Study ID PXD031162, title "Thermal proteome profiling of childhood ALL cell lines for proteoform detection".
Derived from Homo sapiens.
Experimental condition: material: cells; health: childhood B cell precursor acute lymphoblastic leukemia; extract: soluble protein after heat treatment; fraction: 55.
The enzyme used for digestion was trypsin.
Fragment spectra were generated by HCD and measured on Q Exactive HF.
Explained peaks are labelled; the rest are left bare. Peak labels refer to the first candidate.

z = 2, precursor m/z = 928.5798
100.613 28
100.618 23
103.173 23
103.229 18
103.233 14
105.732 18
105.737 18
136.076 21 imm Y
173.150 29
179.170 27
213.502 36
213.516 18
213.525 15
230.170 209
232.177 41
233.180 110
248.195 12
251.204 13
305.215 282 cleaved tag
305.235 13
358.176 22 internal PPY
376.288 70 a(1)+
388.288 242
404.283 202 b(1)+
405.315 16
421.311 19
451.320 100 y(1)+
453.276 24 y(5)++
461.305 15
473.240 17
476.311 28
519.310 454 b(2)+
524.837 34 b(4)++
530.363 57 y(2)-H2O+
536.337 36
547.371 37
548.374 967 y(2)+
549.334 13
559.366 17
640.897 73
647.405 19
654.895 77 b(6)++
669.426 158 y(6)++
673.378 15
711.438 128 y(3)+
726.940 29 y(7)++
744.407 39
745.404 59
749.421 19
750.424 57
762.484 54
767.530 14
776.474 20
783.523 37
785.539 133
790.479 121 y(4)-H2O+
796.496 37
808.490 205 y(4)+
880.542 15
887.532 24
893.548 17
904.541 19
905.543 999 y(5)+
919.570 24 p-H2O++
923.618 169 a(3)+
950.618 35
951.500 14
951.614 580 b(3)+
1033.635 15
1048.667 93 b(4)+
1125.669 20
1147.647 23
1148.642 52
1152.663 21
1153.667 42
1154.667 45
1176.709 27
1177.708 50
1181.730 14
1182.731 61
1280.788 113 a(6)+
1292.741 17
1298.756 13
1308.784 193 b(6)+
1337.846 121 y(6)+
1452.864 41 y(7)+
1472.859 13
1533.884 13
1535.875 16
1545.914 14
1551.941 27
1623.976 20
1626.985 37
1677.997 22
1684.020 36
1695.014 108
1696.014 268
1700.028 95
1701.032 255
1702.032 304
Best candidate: [TMTpro]-VN[Deamidated]K[TMTpro]PPYPK[TMTpro]
Estimated probability: 99%
Share of listed intensity explained: 61%; Backbone bonds with an ion: 7 of 7; Order not fixed by the main ion series: none